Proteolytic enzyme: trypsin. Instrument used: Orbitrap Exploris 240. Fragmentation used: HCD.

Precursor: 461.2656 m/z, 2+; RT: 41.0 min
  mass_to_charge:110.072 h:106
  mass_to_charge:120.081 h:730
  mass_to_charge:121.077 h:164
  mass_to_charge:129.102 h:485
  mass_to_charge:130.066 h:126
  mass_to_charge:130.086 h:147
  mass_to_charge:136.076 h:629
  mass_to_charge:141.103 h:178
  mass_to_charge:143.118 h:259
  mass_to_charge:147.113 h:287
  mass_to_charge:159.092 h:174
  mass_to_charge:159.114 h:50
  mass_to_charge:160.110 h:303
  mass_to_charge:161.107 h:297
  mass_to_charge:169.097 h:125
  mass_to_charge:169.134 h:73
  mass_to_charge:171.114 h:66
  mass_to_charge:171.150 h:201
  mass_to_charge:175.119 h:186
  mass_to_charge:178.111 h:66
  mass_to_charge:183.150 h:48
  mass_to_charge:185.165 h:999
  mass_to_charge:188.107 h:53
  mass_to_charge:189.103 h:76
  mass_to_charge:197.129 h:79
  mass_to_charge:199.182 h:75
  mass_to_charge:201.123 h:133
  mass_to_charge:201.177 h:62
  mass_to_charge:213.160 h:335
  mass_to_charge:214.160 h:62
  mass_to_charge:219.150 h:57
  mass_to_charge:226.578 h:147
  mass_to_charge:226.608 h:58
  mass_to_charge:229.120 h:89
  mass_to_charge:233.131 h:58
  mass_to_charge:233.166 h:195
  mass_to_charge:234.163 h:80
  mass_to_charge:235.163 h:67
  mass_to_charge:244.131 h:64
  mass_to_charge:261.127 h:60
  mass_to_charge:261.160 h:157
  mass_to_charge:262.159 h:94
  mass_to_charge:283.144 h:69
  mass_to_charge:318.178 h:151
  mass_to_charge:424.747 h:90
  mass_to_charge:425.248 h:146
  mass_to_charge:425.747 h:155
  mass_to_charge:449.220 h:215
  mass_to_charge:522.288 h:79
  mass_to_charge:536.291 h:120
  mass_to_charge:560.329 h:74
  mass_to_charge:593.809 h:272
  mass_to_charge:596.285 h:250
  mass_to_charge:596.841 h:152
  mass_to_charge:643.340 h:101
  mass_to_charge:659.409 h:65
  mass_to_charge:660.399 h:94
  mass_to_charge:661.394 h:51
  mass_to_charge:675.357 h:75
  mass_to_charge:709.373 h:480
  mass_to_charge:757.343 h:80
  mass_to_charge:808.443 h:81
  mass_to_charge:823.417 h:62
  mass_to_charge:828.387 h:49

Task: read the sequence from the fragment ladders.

Converting the precursor at m/z 461.2656 (2+) to neutral mass gives 920.517 Da.

Series: y; read from: C-terminus; start: water plus a proton (19.018):
y1 147.113: +128.095 = K
y2 261.160: +114.047 = N
y3 318.178: +57.018 = G
y4 449.220: +131.042 = M
y5 596.285: +147.065 = F
y6 709.373: +113.088 = L/I
y7 808.443: +99.070 = V
From the last y ion to the whole peptide (MH+): 113.08 = L/I

Calculated mass 920.515 Da; matched peptide LVLFMGNK. The mass differences alone cannot distinguish L from I.

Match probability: 99%
Peak assignments:
  185.17 a2
  120.08 immonium F
  129.10 y1-18
  709.37 y6
  213.16 b2
  147.11 y1
  596.29 y5
  449.22 y4
  261.16 y2
  318.18 y3
  130.09 y1-17
  808.44 y7
  244.13 y2-17